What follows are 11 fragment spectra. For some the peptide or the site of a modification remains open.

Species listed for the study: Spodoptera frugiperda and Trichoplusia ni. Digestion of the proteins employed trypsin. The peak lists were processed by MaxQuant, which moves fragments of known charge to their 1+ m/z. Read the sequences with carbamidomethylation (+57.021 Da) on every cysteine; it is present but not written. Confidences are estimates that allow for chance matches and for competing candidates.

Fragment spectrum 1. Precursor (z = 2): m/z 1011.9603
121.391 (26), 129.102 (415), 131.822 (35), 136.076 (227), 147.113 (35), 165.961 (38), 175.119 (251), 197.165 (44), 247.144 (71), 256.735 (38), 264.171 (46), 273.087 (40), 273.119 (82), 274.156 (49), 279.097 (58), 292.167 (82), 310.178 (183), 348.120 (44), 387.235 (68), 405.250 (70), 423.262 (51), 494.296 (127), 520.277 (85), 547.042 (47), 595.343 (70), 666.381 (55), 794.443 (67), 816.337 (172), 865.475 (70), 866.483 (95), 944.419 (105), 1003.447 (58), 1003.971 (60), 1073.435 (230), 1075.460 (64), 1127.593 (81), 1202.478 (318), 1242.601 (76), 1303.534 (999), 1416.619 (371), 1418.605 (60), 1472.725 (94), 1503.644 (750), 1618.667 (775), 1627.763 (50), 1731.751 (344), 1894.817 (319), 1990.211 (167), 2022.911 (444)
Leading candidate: KYLDSLTEEQTMMYDR
Match probability: 99%
Theoretical neutral mass: 2021.9074 Da
Cleavages seen: 10 of 15
Assigned peaks: 136.076 = immonium Y | 175.119 = y1 | 264.171 = a2 | 273.119 = y2-NH3 | 274.156 = b2-H2O | 279.097 = internal-YD | 292.167 = b2 | 387.235 = b3-H2O | 405.250 = b3 | 520.277 = b4 | 816.337 = y6 | 1003.447 = precursor-NH3^2 | 1073.435 = y8 | 1202.478 = y9 | 1303.534 = y10 | 1416.619 = y11 | 1503.644 = y12 | 1618.667 = y13 | 1731.751 = y14 | 1894.817 = y15 | 2022.911 = precursor

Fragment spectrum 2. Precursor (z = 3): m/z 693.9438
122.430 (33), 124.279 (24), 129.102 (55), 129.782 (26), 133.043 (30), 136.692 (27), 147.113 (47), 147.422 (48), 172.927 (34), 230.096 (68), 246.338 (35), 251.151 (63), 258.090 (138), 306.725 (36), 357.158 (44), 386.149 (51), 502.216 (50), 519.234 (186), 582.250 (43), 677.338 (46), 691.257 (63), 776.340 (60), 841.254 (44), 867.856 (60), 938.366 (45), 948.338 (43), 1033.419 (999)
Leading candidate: QLCCEPCVPCQEPCSR
Match probability: 90%
Theoretical neutral mass: 2078.8101 Da
Cleavages seen: 5 of 15
Assigned peaks: 133.043 = immonium C(cam) | 230.096 = internal-PC-CO | 258.090 = internal-PC | 357.158 = internal-PCV | 386.149 = internal-PCQ | 519.234 = y4 | 691.257 = b5 | 776.340 = y6 | 948.338 = b7 | 1033.419 = y8

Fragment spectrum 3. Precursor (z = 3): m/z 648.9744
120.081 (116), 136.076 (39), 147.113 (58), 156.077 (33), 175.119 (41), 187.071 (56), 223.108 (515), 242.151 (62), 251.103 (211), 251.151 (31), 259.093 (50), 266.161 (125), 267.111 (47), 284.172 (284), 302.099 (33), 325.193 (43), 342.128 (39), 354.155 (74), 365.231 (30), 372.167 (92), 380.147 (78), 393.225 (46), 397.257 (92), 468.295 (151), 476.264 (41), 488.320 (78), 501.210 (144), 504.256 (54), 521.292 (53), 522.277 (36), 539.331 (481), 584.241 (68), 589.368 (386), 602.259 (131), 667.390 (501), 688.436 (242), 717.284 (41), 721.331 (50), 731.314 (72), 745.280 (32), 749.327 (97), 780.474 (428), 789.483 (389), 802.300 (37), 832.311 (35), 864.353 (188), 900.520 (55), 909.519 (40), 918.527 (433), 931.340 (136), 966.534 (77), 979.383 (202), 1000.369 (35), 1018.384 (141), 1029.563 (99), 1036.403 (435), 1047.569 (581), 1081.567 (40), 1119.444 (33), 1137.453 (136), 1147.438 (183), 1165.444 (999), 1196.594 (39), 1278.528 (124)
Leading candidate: FSHETFDDGEIQAALHK
Match probability: 99%
Theoretical neutral mass: 1943.9014 Da
Cleavages seen: 14 of 16
Assigned peaks: 120.081 = immonium F | 147.113 = y1 | 187.071 = internal-GE | 242.151 = internal-IQ | 251.151 = internal-LH | 266.161 = y2-H2O | 267.111 = internal-HE | 284.172 = y2 | 302.099 = internal-DGE | 354.155 = b3-H2O | 372.167 = b3 | 393.225 = internal-AALH | 397.257 = y3 | 468.295 = y4 | 501.210 = b4 | 539.331 = y5 | 584.241 = b5-H2O | 602.259 = b5 | 667.390 = y6 | 721.331 = a6 | 731.314 = b6-H2O | 749.327 = b6 | 780.474 = y7 | 864.353 = b7 | 909.519 = y8 | 966.534 = y9 | 979.383 = b8 | 1018.384 = b9-H2O | 1036.403 = b9 | 1081.567 = y10 | 1137.453 = a10 | 1147.438 = b10-H2O | 1165.444 = b10 | 1196.594 = y11 | 1278.528 = b11

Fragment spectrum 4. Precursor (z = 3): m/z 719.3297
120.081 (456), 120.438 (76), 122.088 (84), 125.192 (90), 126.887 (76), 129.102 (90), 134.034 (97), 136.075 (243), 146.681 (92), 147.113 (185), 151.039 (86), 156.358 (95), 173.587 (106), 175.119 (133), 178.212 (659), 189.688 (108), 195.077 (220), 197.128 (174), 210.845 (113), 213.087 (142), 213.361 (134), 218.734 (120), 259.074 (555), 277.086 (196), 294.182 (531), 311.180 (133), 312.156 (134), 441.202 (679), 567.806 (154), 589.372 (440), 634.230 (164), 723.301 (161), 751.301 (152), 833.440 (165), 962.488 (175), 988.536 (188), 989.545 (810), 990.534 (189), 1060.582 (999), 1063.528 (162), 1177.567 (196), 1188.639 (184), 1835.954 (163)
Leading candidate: EM(+15.99)YPDVEVNTEDEPVVFK
Match probability: 99%
Theoretical neutral mass: 2154.9667 Da
Cleavages seen: 10 of 17
Assigned peaks: 120.081 = immonium F | 129.102 = y1-H2O | 136.075 = immonium Y | 147.113 = y1 | 197.128 = y3^2 | 213.087 = b2-CH4SO | 259.074 = b2-H2O | 277.086 = b2 | 294.182 = y2 | 312.156 = internal-PDV | 441.202 = internal-PDVE | 589.372 = y5 | 723.301 = a6 | 751.301 = b6 | 833.440 = y7 | 962.488 = y8 | 1063.528 = y9 | 1177.567 = y10

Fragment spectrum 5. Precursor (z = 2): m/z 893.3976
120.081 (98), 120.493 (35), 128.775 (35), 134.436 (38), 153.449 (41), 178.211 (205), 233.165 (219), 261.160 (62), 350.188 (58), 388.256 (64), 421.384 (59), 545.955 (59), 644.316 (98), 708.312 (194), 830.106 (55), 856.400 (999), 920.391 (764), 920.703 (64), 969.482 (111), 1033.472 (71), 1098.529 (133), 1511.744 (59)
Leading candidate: LFTDM(+15.99)ELPDAWEM(+15.99)R
Match probability: 90%
Theoretical neutral mass: 1784.7750 Da
Cleavages seen: 4 of 13
Assigned peaks: 120.081 = immonium F | 233.165 = a2 | 261.160 = b2 | 644.316 = y5-CH4SO | 708.312 = y5 | 856.400 = y7-CH4SO | 920.391 = y7 | 969.482 = y8-CH4SO | 1033.472 = y8 | 1098.529 = y9-CH4SO

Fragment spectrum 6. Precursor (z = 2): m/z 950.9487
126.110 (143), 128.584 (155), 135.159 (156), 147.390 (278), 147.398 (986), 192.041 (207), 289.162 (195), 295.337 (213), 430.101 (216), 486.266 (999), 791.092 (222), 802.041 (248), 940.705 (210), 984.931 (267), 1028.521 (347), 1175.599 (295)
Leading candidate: LGNDYYFGPVSMAPQNK
Match probability: 60%
Runners-up: other [40%]
Assigned peaks: 486.266 = y4 | 1028.521 = y10 | 1175.599 = y11

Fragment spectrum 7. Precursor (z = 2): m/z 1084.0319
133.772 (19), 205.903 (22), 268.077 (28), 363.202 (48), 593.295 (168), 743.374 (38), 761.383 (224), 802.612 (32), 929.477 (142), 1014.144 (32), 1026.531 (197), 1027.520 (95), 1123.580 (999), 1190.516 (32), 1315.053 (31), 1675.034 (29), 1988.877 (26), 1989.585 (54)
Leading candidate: ILEEGAGSSAEPPPAPAPDSFK
Match probability: 60%
Runners-up: other [40%]
Assigned peaks: 363.202 = y3-H2O | 593.295 = y5 | 743.374 = y7-H2O | 761.383 = y7 | 929.477 = y9 | 1026.531 = y10 | 1123.580 = y11

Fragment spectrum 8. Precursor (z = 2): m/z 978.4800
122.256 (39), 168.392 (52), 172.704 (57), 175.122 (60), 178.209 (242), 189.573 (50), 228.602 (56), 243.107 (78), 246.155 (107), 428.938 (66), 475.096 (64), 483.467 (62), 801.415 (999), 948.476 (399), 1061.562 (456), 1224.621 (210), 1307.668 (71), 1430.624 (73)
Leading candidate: ITNQQM(+15.99)YLFPSLEEAR
Match probability: 90%
Theoretical neutral mass: 1954.9459 Da
Cleavages seen: 6 of 15
Assigned peaks: 175.122 = y1 | 243.107 = internal-NQ | 246.155 = y2 | 801.415 = y7 | 948.476 = y8 | 1061.562 = y9 | 1224.621 = y10 | 1307.668 = y11-CH4SO

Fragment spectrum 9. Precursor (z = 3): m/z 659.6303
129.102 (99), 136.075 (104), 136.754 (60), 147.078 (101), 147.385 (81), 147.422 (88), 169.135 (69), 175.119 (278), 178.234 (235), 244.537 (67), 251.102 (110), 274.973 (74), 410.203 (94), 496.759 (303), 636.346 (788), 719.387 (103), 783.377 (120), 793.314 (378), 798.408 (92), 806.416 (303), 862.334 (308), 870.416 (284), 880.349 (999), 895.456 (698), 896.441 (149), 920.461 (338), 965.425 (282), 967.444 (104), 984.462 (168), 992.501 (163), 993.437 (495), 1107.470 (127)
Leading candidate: DYDRNESINSM(+15.99)SNFLR
Match probability: 90%
Theoretical neutral mass: 1975.8694 Da
Cleavages seen: 7 of 15
Assigned peaks: 136.075 = immonium Y | 175.119 = y1 | 251.102 = a2 | 636.346 = y5 | 719.387 = y6-CH4SO | 783.377 = y6 | 793.314 = b6 | 806.416 = y7-CH4SO | 862.334 = b7-H2O | 870.416 = y7 | 880.349 = b7 | 920.461 = y8-CH4SO | 967.444 = y8-NH3 | 984.462 = y8 | 993.437 = b8 | 1107.470 = b9

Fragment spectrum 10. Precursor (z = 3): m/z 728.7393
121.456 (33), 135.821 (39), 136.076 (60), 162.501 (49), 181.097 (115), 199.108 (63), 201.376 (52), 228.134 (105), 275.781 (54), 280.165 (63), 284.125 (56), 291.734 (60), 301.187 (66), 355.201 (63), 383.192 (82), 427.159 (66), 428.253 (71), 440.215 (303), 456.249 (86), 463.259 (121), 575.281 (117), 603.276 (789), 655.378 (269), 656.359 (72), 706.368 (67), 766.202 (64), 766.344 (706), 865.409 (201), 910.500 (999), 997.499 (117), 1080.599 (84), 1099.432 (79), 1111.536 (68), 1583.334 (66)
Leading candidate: GEVGLPGLPGQVGLPGTPGTVGPK
Match probability: 60%
Runners-up: other [40%]
Assigned peaks: 301.187 = y3 | 428.253 = a5 | 456.249 = b5 | 655.378 = y7 | 910.500 = y10 | 1080.599 = y12

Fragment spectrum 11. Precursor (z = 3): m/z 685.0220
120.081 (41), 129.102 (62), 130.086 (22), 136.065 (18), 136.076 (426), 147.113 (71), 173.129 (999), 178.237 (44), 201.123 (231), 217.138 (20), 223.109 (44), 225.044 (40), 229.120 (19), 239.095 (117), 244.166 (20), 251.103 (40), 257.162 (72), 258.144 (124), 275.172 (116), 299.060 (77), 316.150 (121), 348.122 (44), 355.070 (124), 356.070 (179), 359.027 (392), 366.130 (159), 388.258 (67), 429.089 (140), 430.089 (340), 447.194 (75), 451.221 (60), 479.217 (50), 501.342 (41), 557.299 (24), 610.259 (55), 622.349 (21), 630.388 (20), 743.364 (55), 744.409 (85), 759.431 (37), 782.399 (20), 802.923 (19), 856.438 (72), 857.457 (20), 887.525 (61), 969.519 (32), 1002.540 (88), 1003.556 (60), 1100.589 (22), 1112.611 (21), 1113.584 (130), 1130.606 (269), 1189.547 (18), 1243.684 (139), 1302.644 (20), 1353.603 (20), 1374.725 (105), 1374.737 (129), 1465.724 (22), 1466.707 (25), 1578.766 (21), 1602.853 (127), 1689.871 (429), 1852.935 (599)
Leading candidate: SLYSDLMIQDKEELIQK
Match probability: 99%
Theoretical neutral mass: 2052.0449 Da
Cleavages seen: 15 of 16
Assigned peaks: 129.102 = y1-H2O | 130.086 = y1-NH3 | 136.076 = immonium Y | 147.113 = y1 | 173.129 = a2 | 201.123 = b2 | 223.109 = internal-YS-CO | 229.120 = internal-DL | 251.103 = internal-YS | 257.162 = y2-H2O | 258.144 = y2-NH3 | 275.172 = y2 | 316.150 = internal-SDL | 348.122 = internal-YSD-H2O | 366.130 = internal-YSD | 388.258 = y3 | 447.194 = internal-SDLM | 451.221 = b4 | 479.217 = internal-LYSD | 501.342 = y4 | 557.299 = y9-NH3^2 | 622.349 = y10^2 | 630.388 = y5 | 744.409 = y12^2 | 759.431 = y6 | 887.525 = y7 | 1002.540 = y8 | 1112.611 = y9-H2O | 1113.584 = y9-NH3 | 1130.606 = y9 | 1243.684 = y10 | 1374.725 = y11 | 1602.853 = y13 | 1689.871 = y14 | 1852.935 = y15